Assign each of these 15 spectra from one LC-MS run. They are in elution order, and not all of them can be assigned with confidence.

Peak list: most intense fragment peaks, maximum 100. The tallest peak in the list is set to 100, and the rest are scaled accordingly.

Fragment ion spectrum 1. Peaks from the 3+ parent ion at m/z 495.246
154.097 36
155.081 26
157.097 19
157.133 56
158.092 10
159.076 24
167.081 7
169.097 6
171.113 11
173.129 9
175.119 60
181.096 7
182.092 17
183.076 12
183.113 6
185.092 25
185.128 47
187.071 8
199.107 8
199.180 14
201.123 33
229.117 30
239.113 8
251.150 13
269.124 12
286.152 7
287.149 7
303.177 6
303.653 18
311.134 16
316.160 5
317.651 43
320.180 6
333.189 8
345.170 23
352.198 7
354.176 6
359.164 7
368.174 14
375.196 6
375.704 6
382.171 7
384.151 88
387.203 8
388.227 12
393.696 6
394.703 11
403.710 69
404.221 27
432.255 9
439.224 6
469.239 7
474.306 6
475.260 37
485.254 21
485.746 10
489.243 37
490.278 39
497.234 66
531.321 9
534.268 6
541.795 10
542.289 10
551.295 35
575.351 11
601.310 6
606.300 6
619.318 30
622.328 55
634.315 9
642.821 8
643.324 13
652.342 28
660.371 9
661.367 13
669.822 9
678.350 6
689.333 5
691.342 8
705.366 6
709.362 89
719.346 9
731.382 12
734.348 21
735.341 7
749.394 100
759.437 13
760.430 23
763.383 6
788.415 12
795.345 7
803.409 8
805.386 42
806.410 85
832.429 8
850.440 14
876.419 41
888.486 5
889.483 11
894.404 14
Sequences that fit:
* QASDLHT[Dehydrated]PTFTQR - possible, 55%
* QASD[Dehydrated]LHTPTFTQR - unlikely, 15%
* QAS[Dehydrated]DLHTPTFTQR - unlikely, 5%
Marked peaks for the leading candidate: {"175.119": "y(1)", "303.177": "y(2)", "404.221": "y(3)", "551.295": "y(4)", "652.342": "y(5)", "749.394": "y(6)", "375.196": "y(6)++", "832.429": "y(7)", "485.254": "y(8)++", "541.795": "y(9)++", "642.821": "y(11)++", "735.341": "b(7)", "368.174": "b(7)++", "158.092": "y(1)-NH3", "286.152": "y(2)-NH3", "387.203": "y(3)-NH3", "534.268": "y(4)-NH3", "731.382": "y(6)-H2O", "634.315": "y(11)-NH3++", "669.822": "y(12)-NH3++", "182.092": "b(2)-H2O", "183.076": "b(2)-NH3", "269.124": "b(3)-H2O", "384.151": "b(4)-H2O", "497.234": "b(5)-H2O", "317.651": "b(6)-H2O++", "359.164": "b(7)-H2O++", "489.243": "p-H2O+++", "643.324": "y(11)++ 13C"}

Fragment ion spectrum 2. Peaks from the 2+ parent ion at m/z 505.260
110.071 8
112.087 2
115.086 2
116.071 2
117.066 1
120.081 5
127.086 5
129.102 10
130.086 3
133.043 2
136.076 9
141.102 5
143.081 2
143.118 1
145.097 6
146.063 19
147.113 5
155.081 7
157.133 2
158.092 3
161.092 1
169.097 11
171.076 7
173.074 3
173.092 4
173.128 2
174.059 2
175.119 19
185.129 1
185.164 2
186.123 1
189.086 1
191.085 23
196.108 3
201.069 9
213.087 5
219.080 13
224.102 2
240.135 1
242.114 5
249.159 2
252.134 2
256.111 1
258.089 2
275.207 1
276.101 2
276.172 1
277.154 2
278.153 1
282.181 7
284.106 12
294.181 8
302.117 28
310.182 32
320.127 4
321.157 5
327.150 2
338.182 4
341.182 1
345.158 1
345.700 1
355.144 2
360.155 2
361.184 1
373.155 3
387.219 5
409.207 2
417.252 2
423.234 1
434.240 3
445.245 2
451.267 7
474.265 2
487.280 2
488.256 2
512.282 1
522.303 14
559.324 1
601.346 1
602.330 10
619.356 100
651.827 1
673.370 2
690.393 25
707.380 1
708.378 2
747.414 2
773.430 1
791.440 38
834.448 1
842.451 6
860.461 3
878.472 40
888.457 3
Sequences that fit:
* MSTAPALYR - confident, 99%
Chemical formula: C44H72N12O13S
Intensity explained: 75%
Backbone bonds with an ion: 8 of 8
Marked peaks: {"175.119": "y(1)", "338.182": "y(2)", "451.267": "y(3)", "522.303": "y(4)", "619.356": "y(5)", "310.182": "y(5)++", "690.393": "y(6)", "345.700": "y(6)++", "791.440": "y(7)", "878.472": "y(8)", "219.080": "b(2)", "320.127": "b(3)", "158.092": "y(1)-NH3", "321.157": "y(2)-NH3", "434.240": "y(3)-NH3", "602.330": "y(5)-NH3", "673.370": "y(6)-NH3", "773.430": "y(7)-H2O", "387.219": "y(7)-H2O++", "860.461": "y(8)-H2O", "201.069": "b(2)-H2O", "302.117": "b(3)-H2O", "373.155": "b(4)-H2O", "191.085": "a(2)", "141.102": "internal AP-CO", "145.097": "internal TA-CO", "155.081": "internal TA-H2O", "157.133": "internal AL-CO", "161.092": "internal ST-CO", "169.097": "internal AP", "171.076": "internal ST-H2O", "173.092": "internal TA", "185.129": "internal AL", "189.086": "internal ST", "240.135": "internal APA", "249.159": "internal LY-CO", "277.154": "internal LY", "282.181": "internal PAL", "341.182": "internal TAPA", "445.245": "internal PALY", "112.087": "R-NH3 immonium", "136.076": "Y immonium"}

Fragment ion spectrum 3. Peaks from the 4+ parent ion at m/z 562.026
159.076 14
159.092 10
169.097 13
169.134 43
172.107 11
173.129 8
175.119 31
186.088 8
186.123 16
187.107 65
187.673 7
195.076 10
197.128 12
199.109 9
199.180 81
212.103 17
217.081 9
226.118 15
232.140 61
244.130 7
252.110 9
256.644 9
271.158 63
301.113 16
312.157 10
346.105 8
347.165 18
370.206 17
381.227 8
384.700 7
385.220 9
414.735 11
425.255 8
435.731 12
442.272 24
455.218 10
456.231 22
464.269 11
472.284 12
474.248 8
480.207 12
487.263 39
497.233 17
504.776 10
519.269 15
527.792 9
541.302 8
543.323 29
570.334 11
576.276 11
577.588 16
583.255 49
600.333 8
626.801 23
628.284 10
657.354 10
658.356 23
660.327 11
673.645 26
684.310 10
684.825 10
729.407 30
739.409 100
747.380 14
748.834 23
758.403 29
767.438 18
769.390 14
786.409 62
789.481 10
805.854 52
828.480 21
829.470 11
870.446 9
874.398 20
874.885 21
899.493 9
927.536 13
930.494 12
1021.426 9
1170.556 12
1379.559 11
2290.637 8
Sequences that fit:
* LITGIHNEDTIEQYRDN[Deamidated]GR - confident, 99%
Chemical formula: C94H149N29O35
Intensity explained: 27%
Backbone bonds with an ion: 11 of 18
Marked peaks: {"175.119": "y(1)", "232.140": "y(2)", "347.165": "y(3)", "455.218": "y(7)++", "576.276": "y(9)++", "626.801": "y(10)++", "684.310": "y(11)++", "748.834": "y(12)++", "805.854": "y(13)++", "874.398": "y(14)++", "583.255": "y(14)+++", "673.645": "y(17)+++", "1021.426": "y(8)-NH3", "660.327": "b(12)-NH3++", "199.180": "a(2)"}

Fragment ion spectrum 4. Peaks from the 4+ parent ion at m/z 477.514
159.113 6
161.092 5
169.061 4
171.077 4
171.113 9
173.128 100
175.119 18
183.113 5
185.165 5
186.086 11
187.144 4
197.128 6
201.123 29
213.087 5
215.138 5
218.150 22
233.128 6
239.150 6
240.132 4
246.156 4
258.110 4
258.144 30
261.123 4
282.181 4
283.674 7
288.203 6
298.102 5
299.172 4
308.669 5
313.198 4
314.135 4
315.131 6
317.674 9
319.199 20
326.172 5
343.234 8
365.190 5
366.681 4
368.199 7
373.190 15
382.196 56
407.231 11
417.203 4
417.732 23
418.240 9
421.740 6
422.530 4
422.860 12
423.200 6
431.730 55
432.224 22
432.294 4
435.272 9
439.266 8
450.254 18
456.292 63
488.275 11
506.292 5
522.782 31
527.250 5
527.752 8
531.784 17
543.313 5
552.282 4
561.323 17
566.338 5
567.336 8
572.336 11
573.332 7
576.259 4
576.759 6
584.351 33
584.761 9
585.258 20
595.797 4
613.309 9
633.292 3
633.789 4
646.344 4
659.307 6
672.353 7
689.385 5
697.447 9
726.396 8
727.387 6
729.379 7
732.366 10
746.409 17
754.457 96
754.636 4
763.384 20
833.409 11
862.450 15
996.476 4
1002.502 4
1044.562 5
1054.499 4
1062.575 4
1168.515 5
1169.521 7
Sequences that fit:
* [Carbamidomethyl]-VRHPSEVLSVGQEITAK - unlikely, 35%
* VRH[Carbamidomethyl]PSEVLSVGQEITAK - unlikely, 35%
Marked peaks for the leading candidate: {"218.150": "y(2)", "319.199": "y(3)", "561.323": "y(5)", "689.385": "y(6)", "746.409": "y(7)", "313.198": "b(2)", "450.254": "b(3)", "317.674": "b(5)++", "763.384": "b(6)", "382.196": "b(6)++", "862.450": "b(7)", "431.730": "b(7)++", "488.275": "b(8)++", "1062.575": "b(9)", "531.784": "b(9)++", "201.123": "y(2)-NH3", "543.313": "y(5)-H2O", "672.353": "y(6)-NH3", "729.379": "y(7)-NH3", "365.190": "y(7)-NH3++", "308.669": "b(5)-H2O++", "373.190": "b(6)-H2O++", "1044.562": "b(9)-H2O", "522.782": "b(9)-H2O++", "314.135": "internal PSE", "315.131": "internal GQE"}

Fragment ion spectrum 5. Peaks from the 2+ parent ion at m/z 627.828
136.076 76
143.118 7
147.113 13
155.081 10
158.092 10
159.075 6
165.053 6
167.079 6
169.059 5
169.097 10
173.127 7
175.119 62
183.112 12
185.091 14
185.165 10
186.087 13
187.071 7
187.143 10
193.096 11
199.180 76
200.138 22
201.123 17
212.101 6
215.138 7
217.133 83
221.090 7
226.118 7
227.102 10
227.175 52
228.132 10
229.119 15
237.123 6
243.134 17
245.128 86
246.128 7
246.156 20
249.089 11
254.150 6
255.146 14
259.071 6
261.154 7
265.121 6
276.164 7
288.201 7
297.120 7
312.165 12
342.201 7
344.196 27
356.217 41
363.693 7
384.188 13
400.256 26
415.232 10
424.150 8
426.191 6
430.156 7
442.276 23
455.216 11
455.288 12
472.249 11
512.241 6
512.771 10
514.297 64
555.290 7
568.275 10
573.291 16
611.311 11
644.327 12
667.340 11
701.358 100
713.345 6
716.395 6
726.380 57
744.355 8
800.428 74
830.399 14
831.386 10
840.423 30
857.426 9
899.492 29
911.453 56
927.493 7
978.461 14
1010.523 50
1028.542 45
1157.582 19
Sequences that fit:
* PFVANPDLPER - confident, 99%
Chemical formula: C57H87N15O17
Intensity explained: 35%
Backbone bonds with an ion: 7 of 10
Marked peaks: {"175.119": "y(1)", "514.297": "y(4)", "726.380": "y(6)", "363.693": "y(6)++", "840.423": "y(7)", "911.453": "y(8)", "1010.523": "y(9)", "1157.582": "y(10)", "245.128": "b(2)", "344.196": "b(3)", "415.232": "b(4)", "158.092": "y(1)-NH3", "384.188": "y(3)-NH3", "611.311": "y(5)-H2O", "512.241": "b(5)-NH3", "217.133": "a(2)", "455.216": "internal DLPE"}

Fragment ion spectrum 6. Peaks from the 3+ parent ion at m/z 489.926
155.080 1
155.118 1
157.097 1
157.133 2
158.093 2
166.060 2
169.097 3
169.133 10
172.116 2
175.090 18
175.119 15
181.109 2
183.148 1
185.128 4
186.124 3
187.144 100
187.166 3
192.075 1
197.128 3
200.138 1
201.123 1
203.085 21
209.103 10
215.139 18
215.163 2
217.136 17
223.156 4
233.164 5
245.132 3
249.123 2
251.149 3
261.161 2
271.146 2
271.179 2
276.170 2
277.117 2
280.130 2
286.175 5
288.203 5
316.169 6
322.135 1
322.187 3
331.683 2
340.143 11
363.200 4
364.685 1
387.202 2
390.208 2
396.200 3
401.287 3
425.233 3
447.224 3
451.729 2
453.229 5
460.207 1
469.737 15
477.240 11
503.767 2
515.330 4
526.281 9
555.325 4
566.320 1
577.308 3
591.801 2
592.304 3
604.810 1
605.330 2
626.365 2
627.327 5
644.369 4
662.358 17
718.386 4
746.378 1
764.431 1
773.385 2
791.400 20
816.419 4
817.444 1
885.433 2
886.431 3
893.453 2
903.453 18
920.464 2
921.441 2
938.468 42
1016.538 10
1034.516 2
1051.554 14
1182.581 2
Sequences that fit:
* TLAMIFEK[Carbamidomethyl]NSTR - probable, 90%
Chemical formula: C63H106N18O20S
Intensity explained: 70%
Backbone bonds with an ion: 10 of 11
Marked peaks: {"175.119": "y(1)", "276.170": "y(2)", "363.200": "y(3)", "477.240": "y(4)", "662.358": "y(5)", "331.683": "y(5)++", "791.400": "y(6)", "396.200": "y(6)++", "938.468": "y(7)", "469.737": "y(7)++", "1051.554": "y(8)", "526.281": "y(8)++", "1182.581": "y(9)", "591.801": "y(9)++", "627.327": "y(10)++", "215.139": "b(2)", "286.175": "b(3)", "158.093": "y(1)-NH3", "773.385": "y(6)-H2O", "387.202": "y(6)-H2O++", "920.464": "y(7)-H2O", "921.441": "y(7)-NH3", "1034.516": "y(8)-NH3", "197.128": "b(2)-H2O", "187.144": "a(2)", "157.133": "internal LA-CO", "175.090": "internal AM-CO", "185.128": "internal LA", "203.085": "internal AM", "217.136": "internal MI-CO", "233.164": "internal IF-CO", "245.132": "internal MI", "249.123": "internal FE-CO", "261.161": "internal IF", "277.117": "internal FE", "316.169": "internal LAM", "592.304": "y(9)++ 13C"}

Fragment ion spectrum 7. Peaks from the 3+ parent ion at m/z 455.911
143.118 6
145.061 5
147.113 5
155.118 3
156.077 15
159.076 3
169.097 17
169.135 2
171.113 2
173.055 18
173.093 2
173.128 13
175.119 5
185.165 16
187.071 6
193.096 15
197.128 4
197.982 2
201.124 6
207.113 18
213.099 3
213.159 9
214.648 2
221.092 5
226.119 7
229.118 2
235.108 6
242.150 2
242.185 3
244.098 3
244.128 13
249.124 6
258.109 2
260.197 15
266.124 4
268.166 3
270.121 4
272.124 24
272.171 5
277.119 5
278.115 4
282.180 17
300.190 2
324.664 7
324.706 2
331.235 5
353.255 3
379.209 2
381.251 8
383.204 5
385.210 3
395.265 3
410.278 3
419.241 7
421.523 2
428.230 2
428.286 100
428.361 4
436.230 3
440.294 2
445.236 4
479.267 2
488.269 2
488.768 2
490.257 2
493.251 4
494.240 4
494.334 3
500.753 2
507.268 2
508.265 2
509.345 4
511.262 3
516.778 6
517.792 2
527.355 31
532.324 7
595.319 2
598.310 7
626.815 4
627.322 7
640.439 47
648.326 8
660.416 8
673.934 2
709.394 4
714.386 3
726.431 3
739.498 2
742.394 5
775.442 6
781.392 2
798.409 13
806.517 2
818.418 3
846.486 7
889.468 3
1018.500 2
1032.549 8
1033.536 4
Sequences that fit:
* LGYGEADKLFPR - probable, 90%
Chemical formula: C63H96N16O18
Intensity explained: 12%
Backbone bonds with an ion: 11 of 11
Marked peaks: {"175.119": "y(1)", "272.171": "y(2)", "419.241": "y(3)", "532.324": "y(4)", "660.416": "y(5)", "775.442": "y(6)", "846.486": "y(7)", "488.269": "y(8)++", "1032.549": "y(9)", "516.778": "y(9)++", "598.310": "y(10)++", "626.815": "y(11)++", "171.113": "b(2)", "479.267": "y(8)-H2O++", "508.265": "y(9)-NH3++", "143.118": "a(2)", "488.768": "y(8)++ 13C"}

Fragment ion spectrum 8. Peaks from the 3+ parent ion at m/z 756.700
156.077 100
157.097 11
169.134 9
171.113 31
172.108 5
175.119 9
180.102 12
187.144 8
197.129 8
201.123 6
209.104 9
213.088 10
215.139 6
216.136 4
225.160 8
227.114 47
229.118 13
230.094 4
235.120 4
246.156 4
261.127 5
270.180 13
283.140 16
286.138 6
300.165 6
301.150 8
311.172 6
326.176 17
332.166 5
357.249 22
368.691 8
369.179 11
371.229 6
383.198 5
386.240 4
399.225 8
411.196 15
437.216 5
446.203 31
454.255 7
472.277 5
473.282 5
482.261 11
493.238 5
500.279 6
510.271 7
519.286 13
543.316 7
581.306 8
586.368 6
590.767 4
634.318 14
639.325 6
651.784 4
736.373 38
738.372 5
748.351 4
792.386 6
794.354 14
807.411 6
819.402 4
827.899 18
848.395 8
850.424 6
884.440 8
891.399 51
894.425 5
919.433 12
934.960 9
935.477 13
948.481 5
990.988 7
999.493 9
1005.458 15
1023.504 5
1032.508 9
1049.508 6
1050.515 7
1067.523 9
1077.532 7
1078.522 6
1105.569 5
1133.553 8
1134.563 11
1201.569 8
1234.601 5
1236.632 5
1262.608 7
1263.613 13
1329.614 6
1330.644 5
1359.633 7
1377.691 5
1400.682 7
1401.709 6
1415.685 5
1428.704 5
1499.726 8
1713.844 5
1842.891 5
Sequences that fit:
* SGVGINPHFGTPVNPC[Carbamidomethyl]DSSVAR - probable, 90%
Chemical formula: C96H150N30O32S
Intensity explained: 26%
Backbone bonds with an ion: 10 of 21
Marked peaks: {"175.119": "y(1)", "246.156": "y(2)", "519.286": "y(5)", "634.318": "y(6)", "794.354": "y(7)", "891.399": "y(8)", "446.203": "y(8)++", "1005.458": "y(9)", "1201.569": "y(11)", "1359.633": "y(13)", "301.150": "b(4)", "1067.523": "b(11)", "1377.691": "b(14)", "919.433": "y(17)-NH3++", "283.140": "b(4)-H2O", "510.271": "b(6)-H2O", "948.481": "b(10)-H2O", "1049.508": "b(11)-H2O", "1050.515": "b(11)-NH3", "216.136": "a(3)", "270.180": "internal VGI", "311.172": "internal PVN"}

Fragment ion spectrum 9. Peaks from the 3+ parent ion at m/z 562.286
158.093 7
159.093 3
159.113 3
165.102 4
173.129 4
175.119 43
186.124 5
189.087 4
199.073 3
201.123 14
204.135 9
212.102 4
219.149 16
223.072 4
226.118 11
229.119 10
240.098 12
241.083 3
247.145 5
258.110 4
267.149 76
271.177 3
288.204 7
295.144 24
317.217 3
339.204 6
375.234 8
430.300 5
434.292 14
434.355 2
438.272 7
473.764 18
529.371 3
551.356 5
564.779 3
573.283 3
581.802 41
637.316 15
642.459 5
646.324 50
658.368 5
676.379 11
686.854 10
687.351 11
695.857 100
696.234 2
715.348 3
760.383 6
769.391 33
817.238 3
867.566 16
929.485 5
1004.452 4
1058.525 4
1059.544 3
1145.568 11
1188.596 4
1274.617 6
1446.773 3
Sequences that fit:
* FFVESENRW[Oxidation]VSLR - likely, 75%
Marked peaks: {"175.119": "y(1)", "288.204": "y(2)", "375.234": "y(3)", "676.379": "y(5)", "473.764": "y(7)++", "581.802": "y(9)++", "646.324": "y(10)++", "695.857": "y(11)++", "769.391": "y(12)++", "295.144": "b(2)", "158.093": "y(1)-NH3", "271.177": "y(2)-NH3", "658.368": "y(5)-H2O", "1145.568": "y(9)-NH3", "573.283": "y(9)-NH3++", "1274.617": "y(10)-NH3", "637.316": "y(10)-H2O++", "686.854": "y(11)-H2O++", "760.383": "y(12)-H2O++", "267.149": "a(2)", "173.129": "internal SL-CO", "201.123": "internal SL", "219.149": "internal FV-CO", "229.119": "internal VE", "247.145": "internal FV", "159.093": "W immonium", "687.351": "y(11)-H2O++ 13C"}

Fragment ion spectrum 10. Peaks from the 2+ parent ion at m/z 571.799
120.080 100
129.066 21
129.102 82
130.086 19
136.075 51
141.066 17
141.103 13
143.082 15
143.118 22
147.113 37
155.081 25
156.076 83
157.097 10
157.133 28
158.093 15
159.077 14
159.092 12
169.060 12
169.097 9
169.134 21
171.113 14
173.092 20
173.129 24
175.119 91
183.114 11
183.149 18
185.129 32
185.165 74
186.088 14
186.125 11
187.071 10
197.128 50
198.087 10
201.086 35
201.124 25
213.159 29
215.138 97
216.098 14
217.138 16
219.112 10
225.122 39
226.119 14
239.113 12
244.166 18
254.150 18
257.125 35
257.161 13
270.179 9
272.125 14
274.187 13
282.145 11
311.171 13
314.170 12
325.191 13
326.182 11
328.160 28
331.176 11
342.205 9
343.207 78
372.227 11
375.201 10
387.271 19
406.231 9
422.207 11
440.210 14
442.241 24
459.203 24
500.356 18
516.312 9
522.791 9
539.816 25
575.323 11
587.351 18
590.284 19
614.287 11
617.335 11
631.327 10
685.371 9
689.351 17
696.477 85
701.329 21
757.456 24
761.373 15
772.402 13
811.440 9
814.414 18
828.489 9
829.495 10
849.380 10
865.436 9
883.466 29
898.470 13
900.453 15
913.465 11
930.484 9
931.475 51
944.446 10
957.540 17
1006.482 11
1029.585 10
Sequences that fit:
* ELGASILMATH - confident, 99%
Chemical formula: C49H83N13O16S
Intensity explained: 17%
Backbone bonds with an ion: 7 of 10
Marked peaks: {"156.076": "y(1)", "257.125": "y(2)", "328.160": "y(3)", "459.203": "y(4)", "685.371": "y(6)", "772.402": "y(7)", "900.453": "y(9)", "239.113": "y(2)-H2O", "225.122": "b(2)-H2O", "282.145": "b(3)-H2O", "440.210": "b(5)-H2O", "215.138": "a(2)"}

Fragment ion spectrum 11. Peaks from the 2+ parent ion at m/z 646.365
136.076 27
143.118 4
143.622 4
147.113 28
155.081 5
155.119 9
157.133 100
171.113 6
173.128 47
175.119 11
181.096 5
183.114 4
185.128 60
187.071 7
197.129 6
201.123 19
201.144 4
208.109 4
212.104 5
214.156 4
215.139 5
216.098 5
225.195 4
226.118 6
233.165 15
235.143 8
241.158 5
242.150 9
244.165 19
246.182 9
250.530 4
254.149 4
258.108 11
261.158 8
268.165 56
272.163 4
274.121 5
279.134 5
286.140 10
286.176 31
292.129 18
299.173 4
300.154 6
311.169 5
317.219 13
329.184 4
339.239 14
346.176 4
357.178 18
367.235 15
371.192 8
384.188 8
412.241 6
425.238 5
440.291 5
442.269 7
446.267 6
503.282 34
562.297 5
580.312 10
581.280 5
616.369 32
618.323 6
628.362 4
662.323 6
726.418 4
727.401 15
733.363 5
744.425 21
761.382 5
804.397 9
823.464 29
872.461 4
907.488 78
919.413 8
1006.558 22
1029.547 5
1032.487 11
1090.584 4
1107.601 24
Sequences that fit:
* ALTVYQLGEAVK - confident, 99%
Chemical formula: C59H98N14O18
Intensity explained: 70%
Backbone bonds with an ion: 9 of 11
Marked peaks: {"147.113": "y(1)", "246.182": "y(2)", "317.219": "y(3)", "503.282": "y(5)", "616.369": "y(6)", "744.425": "y(7)", "907.488": "y(8)", "1006.558": "y(9)", "1107.601": "y(10)", "185.128": "b(2)", "286.176": "b(3)", "726.418": "y(7)-H2O", "727.401": "y(7)-NH3", "1090.584": "y(10)-NH3", "268.165": "b(3)-H2O", "367.235": "b(4)-H2O", "157.133": "a(2)", "143.118": "internal LG-CO", "171.113": "internal LG", "173.128": "internal TV-CO", "183.114": "internal TV-H2O", "187.071": "internal GE", "197.129": "internal LT-H2O", "201.123": "internal TV", "214.156": "internal QL-CO", "215.139": "internal LT", "242.150": "internal QL", "258.108": "internal GEA", "292.129": "internal YQ", "299.173": "internal QLG", "300.154": "internal LGE", "357.178": "internal GEAV", "371.192": "internal LGEA", "136.076": "Y immonium"}

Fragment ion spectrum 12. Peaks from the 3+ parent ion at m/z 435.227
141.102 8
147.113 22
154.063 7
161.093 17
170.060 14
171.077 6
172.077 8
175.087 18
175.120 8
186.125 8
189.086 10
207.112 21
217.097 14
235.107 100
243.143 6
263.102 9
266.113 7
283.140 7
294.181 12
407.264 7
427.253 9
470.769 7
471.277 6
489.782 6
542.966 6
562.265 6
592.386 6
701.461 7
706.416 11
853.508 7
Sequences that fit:
* DFTSFNK[Carbamidomethyl]IFK - probable, 90%
Chemical formula: C62H90N14O17
Intensity explained: 59%
Backbone bonds with an ion: 8 of 9
Marked peaks: {"147.113": "y(1)", "294.181": "y(2)", "407.264": "y(3)", "592.386": "y(4)", "706.416": "y(5)", "853.508": "y(6)", "427.253": "y(6)++", "470.769": "y(7)++", "263.102": "b(2)", "235.107": "a(2)", "161.093": "internal TS-CO", "171.077": "internal TS-H2O", "189.086": "internal TS"}

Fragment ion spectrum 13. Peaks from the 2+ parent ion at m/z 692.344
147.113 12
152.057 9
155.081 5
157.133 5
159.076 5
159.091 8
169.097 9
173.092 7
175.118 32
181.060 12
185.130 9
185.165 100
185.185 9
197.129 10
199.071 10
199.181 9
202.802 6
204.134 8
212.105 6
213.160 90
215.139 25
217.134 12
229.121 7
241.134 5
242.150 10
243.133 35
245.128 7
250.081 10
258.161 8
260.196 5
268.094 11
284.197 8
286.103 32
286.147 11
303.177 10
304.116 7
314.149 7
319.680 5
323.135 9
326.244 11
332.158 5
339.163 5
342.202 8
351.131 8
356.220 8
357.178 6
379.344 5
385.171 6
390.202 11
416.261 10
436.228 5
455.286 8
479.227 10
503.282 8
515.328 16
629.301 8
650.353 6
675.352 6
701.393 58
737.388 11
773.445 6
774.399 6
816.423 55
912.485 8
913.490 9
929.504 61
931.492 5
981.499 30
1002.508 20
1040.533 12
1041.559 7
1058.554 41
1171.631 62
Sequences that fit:
* ESSVPFSFIADGK - probable, 90%
Chemical formula: C63H94N14O21
Intensity explained: 13%
Backbone bonds with an ion: 8 of 12
Marked peaks: {"147.113": "y(1)", "204.134": "y(2)", "390.202": "y(4)", "503.282": "y(5)", "650.353": "y(6)", "737.388": "y(7)", "981.499": "y(9)", "304.116": "b(3)", "199.071": "b(2)-H2O", "286.103": "b(3)-H2O", "385.171": "b(4)-H2O", "629.301": "b(6)-H2O"}

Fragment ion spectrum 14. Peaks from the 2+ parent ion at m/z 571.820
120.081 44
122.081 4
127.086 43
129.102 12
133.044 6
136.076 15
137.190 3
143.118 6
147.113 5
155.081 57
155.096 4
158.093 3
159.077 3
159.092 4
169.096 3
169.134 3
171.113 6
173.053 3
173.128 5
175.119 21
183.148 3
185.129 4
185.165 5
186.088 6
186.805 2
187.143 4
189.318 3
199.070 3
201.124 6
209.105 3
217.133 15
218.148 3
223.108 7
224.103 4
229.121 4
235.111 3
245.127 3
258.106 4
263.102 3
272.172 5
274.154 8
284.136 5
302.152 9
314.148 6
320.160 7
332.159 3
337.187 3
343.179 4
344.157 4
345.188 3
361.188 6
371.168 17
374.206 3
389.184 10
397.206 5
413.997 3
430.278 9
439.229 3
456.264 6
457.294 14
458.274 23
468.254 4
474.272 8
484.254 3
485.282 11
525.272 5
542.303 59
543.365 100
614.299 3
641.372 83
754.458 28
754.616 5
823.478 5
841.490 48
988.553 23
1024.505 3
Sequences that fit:
* GPFSIVGPNVR - confident, 99%
Chemical formula: C52H83N15O14
Intensity explained: 60%
Backbone bonds with an ion: 7 of 10
Marked peaks: {"175.119": "y(1)", "485.282": "y(4)", "542.303": "y(5)", "641.372": "y(6)", "754.458": "y(7)", "841.490": "y(8)", "988.553": "y(9)", "155.081": "b(2)", "302.152": "b(3)", "389.184": "b(4)", "158.093": "y(1)-NH3", "468.254": "y(4)-NH3", "525.272": "y(5)-NH3", "823.478": "y(8)-H2O", "284.136": "b(3)-H2O", "371.168": "b(4)-H2O", "484.254": "b(5)-H2O", "127.086": "a(2)", "274.154": "a(3)", "361.188": "a(4)", "173.128": "internal SI-CO", "201.124": "internal SI", "217.133": "internal PF-CO", "245.127": "internal PF", "314.148": "internal PFS-H2O", "332.159": "internal PFS", "120.081": "F immonium"}

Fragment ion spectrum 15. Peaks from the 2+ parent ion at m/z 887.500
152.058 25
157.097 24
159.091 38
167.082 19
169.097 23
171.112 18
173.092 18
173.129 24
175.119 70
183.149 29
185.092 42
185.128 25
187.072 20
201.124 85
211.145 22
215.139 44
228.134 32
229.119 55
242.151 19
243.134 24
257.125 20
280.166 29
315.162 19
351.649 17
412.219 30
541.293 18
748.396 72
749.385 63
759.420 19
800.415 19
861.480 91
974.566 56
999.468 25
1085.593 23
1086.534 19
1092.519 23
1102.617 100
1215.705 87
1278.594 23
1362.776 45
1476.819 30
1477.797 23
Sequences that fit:
* PSLNFLQLLSGVASATR - confident, 99%
Chemical formula: C79H132N22O24
Intensity explained: 61%
Backbone bonds with an ion: 9 of 16
Marked peaks: {"175.119": "y(1)", "748.396": "y(8)", "861.480": "y(9)", "974.566": "y(10)", "1102.617": "y(11)", "1215.705": "y(12)", "1362.776": "y(13)", "1476.819": "y(14)", "185.092": "b(2)", "412.219": "b(4)", "1085.593": "y(11)-NH3", "167.082": "b(2)-H2O", "280.166": "b(3)-H2O", "157.097": "a(2)", "171.112": "internal VA", "173.092": "internal AT", "173.129": "internal SL-CO", "201.124": "internal SL", "228.134": "internal LN", "242.151": "internal LQ"}

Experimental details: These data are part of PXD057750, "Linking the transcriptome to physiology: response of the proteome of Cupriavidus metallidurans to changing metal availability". Sample source (organism): Cupriavidus metallidurans CH34. The sample: medium: Tris-buffered mineral salt medium with sodium gluconate. Proteolysis was carried out with trypsin. Peptides were fragmented with HCD and the spectra were recorded on Orbitrap Exploris 480.